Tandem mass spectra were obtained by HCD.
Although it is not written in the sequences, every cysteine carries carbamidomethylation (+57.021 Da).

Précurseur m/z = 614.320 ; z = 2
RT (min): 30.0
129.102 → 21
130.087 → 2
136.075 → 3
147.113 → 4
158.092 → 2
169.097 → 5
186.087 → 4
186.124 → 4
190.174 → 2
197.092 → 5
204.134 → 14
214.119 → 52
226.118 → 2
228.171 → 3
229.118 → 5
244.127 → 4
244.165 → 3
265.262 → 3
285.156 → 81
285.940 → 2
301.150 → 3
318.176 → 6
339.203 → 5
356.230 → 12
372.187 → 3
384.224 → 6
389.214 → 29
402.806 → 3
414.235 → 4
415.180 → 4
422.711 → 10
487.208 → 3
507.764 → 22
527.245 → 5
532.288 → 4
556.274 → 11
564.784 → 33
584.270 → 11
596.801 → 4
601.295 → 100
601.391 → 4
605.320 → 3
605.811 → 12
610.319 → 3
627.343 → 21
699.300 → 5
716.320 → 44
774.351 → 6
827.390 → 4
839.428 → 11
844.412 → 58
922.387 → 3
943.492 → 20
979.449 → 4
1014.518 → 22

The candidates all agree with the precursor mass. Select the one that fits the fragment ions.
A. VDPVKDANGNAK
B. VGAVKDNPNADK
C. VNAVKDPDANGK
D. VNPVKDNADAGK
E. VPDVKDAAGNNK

Pick C, VNAVKDPDANGK.

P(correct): 99%
Explained peaks:
* 147.113 = y(1)
* 204.134 = y(2)
* 318.176 = y(3)
* 389.214 = y(4)
* 601.295 = y(6)
* 301.150 = y(6)^2
* 716.320 = y(7)
* 844.412 = y(8)
* 422.711 = y(8)^2
* 943.492 = y(9)
* 1014.518 = y(10)
* 507.764 = y(10)^2
* 564.784 = y(11)^2
* 214.119 = b(2)
* 285.156 = b(3)
* 384.224 = b(4)
* 627.343 = b(6)
* 839.428 = b(8)
* 129.102 = y(1)-18
* 130.087 = y(1)-17
* 372.187 = y(4)-17
* 487.208 = y(5)-17
* 584.270 = y(6)-17
* 699.300 = y(7)-17
* 827.390 = y(8)-17
* 556.274 = y(11)-17^2
* 197.092 = b(2)-17
* 610.319 = b(6)-17
* 186.124 = a(2)
* 356.230 = a(4)
* 605.320 = parent-18^2
* 605.811 = parent-17^2
* 158.092 = internal-NA-28
* 186.087 = internal-NA
* 228.171 = internal-VK
* 244.127 = internal-KD
* 414.235 = internal-AVKD